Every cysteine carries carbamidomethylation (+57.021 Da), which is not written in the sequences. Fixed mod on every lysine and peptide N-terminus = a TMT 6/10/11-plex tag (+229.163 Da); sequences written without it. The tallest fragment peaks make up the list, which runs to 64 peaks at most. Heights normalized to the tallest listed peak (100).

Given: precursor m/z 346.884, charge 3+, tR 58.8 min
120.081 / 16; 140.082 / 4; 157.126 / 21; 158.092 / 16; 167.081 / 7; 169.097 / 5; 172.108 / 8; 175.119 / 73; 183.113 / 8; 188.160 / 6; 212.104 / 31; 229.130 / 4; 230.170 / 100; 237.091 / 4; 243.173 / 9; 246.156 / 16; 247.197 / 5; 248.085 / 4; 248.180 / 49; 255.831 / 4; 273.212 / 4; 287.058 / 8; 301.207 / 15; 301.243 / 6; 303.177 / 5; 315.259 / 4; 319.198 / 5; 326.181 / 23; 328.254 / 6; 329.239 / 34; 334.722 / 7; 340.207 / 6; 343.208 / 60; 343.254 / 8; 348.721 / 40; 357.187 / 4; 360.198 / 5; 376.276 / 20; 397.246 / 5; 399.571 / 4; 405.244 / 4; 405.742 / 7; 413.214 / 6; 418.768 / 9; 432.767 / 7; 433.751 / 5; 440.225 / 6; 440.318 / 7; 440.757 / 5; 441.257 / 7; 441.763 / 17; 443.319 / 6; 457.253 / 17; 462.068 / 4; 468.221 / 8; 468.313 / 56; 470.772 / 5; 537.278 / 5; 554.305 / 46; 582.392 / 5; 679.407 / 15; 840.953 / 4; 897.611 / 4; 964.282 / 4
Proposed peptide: VRPNPAR [0.99]
Formula: C42[13C]4H80N15[15N]O11
Explained intensity: 65%
Protein: N-terminal kinase-like protein (SCYL1, Q96KG9)
Protein positions: 250-256
Protein's organism: Homo sapiens
Fragment assignments:
158.092,y1-17
169.097,internal PA
172.108,y3^2
175.119,y1
212.104,internal PN
229.130,y4^2
230.170,whole tag
243.173,b2^2
246.156,y2
301.243,a1
326.181,y3-17
329.239,b1
340.207,b4-17^2
343.208,y3
348.721,b4^2
397.246,b5^2
432.767,b6^2
440.225,y4-17
457.253,y4
468.313,b2-17
537.278,y5-17
554.305,y5
582.392,b3
679.407,b4-17

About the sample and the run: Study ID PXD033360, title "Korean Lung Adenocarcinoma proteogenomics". The analysed material came from Homo sapiens. Recorded for this sample: material: lung tissue; clinical group: never-smoker lung adenocarcinoma without EGFR or ALK alteration; extract: tryptic peptides, high-pH reversed-phase fraction, global proteome; fraction: 19. Protein cleavage by trypsin. Mass spectrometer Q Exactive, fragmentation HCD.